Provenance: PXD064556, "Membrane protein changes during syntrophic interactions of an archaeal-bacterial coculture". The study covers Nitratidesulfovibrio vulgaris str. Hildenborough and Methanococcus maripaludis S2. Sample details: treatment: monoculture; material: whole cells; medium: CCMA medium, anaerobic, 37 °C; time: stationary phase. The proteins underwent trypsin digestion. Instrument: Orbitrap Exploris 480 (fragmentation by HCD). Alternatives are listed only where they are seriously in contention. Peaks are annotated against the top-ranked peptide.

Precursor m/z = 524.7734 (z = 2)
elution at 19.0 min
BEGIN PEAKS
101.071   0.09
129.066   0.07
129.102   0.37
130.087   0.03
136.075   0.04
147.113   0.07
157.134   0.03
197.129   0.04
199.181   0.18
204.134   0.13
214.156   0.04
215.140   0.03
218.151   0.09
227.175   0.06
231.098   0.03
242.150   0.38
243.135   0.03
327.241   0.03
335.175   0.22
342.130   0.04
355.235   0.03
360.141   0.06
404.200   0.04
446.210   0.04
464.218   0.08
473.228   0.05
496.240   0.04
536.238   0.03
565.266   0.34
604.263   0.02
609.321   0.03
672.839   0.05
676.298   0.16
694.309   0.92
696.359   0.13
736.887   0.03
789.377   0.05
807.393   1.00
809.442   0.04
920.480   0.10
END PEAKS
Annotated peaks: [(147.113, "y1 +K"), (204.134, "y2 +G"), (335.175, "y3 +M"), (464.218, "y4 +E"), (565.266, "y5 +T"), (694.309, "y6 +E"), (807.393, "y7 +I"), (404.200, "y7(2+)"), (920.480, "y8 +I"), (129.066, "b2 +GA"), (242.150, "b3 +I"), (355.235, "b4 +I"), (129.102, "y1-H2O"), (130.087, "y1-NH3"), (446.210, "y4-H2O"), (676.298, "y6-H2O"), (789.377, "y7-H2O"), (696.359, "b7-H2O"), (101.071, "a2"), (214.156, "a3"), (327.241, "a4"), (199.181, "int(II-CO)"), (215.140, "int(IE-CO)"), (227.175, "int(II)"), (231.098, "int(ET)"), (243.135, "int(IE)"), (342.130, "int(ETE-H2O)"), (360.141, "int(ETE)"), (473.228, "int(IETE)")]
Top candidate: GAIIETEMGK
Probability: 0.99
Mods: none
Chemical formula: C44H77N11O16S
Intensity explained: 92%
Bond coverage: 8 of 9
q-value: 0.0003
Residues whose order the peaks leave open: G1-A2